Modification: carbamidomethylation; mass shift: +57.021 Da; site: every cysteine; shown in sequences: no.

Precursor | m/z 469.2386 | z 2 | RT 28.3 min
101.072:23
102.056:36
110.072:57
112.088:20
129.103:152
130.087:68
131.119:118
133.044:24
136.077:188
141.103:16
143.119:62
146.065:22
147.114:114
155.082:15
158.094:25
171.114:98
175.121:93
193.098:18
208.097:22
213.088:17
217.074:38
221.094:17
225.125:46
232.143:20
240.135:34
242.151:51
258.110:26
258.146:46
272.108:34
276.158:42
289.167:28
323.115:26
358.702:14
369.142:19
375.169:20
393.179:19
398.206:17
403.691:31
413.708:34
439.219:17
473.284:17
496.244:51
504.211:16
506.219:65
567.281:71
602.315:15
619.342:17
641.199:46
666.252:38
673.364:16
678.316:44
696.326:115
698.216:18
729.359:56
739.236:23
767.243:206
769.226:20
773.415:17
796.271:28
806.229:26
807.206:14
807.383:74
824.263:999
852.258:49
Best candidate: LQEAGYEK
How sure: high, 99%
Other candidates: nothing close
Precursor error: +7.9 ppm
Share of listed intensity explained: 29%
Measured neutral mass: 936.463 Da
Stretches of unproven order: L1-Q2
What each peak is: 147.114: y1, 276.158: y2, 439.219: y3, 496.244: y4, 567.281: y5, 696.326: y6, 242.151: b2, 129.103: y1-H2O, 130.087: y1-NH3, 258.146: y2-H2O, 678.316: y6-H2O, 403.691: y7-H2O^2, 225.125: b2-NH3, 258.110: internal EAG, 101.072: immonium Q, 102.056: immonium E, 136.077: immonium Y

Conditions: The sample material stems from Bombyx mori. Conditions of this sample: material: whole animal; time: egg, freshly laid (white); stage: egg. Protease used: trypsin. Peptides were fragmented with HCD and the spectra were recorded on Orbitrap Exploris 480.